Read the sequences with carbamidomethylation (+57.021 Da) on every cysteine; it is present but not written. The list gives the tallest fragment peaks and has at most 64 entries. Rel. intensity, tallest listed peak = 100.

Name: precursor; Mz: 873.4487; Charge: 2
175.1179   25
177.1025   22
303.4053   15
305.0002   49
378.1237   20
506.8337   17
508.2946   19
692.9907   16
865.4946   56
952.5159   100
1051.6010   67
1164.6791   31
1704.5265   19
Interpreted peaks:
y1 +R 175.1179
y4 +GLY 508.2946
y7 +PFL 865.4946
y8 +S 952.5159
y9 +V 1051.6010
y10 +L 1164.6791
a2 177.1025
Peptide: GFFDDLVSPFLGLYR
Confidence: fairly confident
Also possible: none in contention
Modified residues: none | Formula: C85H120N18O22 | Theoretical neutral mass: 1744.8825 Da | Share of listed intensity explained: 70% | Measured neutral mass: 1744.883 Da | Order not shown by the fragments: G1-D5, P9-L11, G12-Y14

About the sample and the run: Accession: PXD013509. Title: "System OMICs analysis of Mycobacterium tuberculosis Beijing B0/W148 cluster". Sampled organism(s): Mycobacterium tuberculosis. Experimental condition: material: cells; medium: Middlebrook 7H9 with OADC; extract: whole-cell lysate, in-gel trypsin digest. The digestion used trypsin. Recorded on Q Exactive.